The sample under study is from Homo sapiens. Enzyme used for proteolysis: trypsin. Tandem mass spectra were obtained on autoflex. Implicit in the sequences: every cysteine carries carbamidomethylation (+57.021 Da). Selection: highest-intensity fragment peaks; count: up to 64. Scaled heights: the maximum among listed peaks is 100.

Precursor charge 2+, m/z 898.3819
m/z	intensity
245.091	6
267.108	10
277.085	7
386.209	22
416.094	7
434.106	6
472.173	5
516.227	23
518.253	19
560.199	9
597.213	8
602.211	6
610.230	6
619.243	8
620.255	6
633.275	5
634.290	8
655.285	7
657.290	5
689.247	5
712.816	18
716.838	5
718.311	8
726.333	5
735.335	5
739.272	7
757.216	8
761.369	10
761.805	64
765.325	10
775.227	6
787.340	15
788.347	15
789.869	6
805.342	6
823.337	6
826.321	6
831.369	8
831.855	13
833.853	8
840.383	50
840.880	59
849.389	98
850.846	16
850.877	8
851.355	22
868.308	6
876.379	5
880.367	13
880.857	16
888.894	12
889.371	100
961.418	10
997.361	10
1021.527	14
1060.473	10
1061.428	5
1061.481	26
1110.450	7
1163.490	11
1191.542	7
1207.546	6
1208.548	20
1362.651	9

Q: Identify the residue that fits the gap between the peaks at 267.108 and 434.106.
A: Peak-to-peak difference 166.998; matches serine (S) with phosphorylation, residue mass 166.998.

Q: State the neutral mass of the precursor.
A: 1794.749 Da, from (m/z − 1.00728) × 2.

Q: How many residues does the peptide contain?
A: A total of 14 residues.

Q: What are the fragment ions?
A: 518.253 = y4, 633.275 = y5 +D, 761.369 = y6 +K, 1021.527 = y8 +FI, 1362.651 = y11 +PDE, 765.325 = y12(2+) +S[+79.9663], 833.853 = y13(2+) +H, 267.108 = b2 +EH, 434.106 = b3 +S[+79.9663], 775.227 = b6 +PDE, 416.094 = b3-H2O, 757.216 = b6-H2O, 655.285 = b11-H3PO4(2+), 849.389 = precursor-H3PO4(2+), 889.371 = precursor-H2O(2+)

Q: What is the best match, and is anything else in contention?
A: EHS[+79.9663]PDEFIKDEQNK
ID confidence: near certain

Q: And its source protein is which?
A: N-myc-interactor (NMI, Q13287), residues 14 to 27.

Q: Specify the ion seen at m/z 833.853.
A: The signal at m/z 833.853 corresponds to y13(2+), namely the last 13 residues (HSPDEFIKDEQNK), charge 2+.

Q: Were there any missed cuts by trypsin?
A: 1, namely after K9.